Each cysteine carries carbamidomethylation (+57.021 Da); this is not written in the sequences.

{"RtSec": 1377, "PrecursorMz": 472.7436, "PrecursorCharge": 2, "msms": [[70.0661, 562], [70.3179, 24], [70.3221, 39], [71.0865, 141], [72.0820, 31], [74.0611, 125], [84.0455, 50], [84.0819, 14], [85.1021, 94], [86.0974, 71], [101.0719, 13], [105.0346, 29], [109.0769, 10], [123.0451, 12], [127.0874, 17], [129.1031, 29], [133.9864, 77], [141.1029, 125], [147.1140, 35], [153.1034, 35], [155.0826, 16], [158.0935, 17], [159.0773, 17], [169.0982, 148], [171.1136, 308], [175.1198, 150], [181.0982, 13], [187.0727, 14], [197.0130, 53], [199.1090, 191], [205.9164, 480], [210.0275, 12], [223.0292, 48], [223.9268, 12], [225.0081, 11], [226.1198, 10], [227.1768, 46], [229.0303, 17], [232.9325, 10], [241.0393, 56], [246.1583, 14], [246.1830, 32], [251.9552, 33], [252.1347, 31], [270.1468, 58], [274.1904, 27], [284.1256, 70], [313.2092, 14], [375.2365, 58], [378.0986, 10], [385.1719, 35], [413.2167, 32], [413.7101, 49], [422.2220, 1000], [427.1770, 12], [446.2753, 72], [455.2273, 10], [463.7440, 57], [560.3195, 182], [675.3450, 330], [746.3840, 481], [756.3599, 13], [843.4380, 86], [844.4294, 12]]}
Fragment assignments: y1 (175.1198); y2 (274.1904); y3 (375.2365); y4 (446.2753); y5 (560.3195); y6 (675.3450); y7 (746.3840); y8 (843.4380); y8(2+) (422.2220); b2 (199.1090); b3 (270.1468); b4 (385.1719); y1-NH3 (158.0935); y8-H2O(2+) (413.2167); y8-NH3(2+) (413.7101); b2-H2O (181.0982); b3-H2O (252.1347); a1 (74.0611); a2 (171.1136); p-H2O(2+) (463.7440); int(PA-CO) (141.1029); int(AD-CO) (159.0773); int(PA) (169.0982); int(AD) (187.0727); int(PAD) (284.1256); Imm-P (70.0661); Imm-V (72.0820)
Candidates:
* TPADNATVR | 99%
Mods: none | Precursor mass error: +0.4 ppm | Bond coverage: 8 of 8 | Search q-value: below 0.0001 | Stretches of unproven order: none

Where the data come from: Enzymatic digestion was performed using trypsin. What were the spectra measured on? Q Exactive.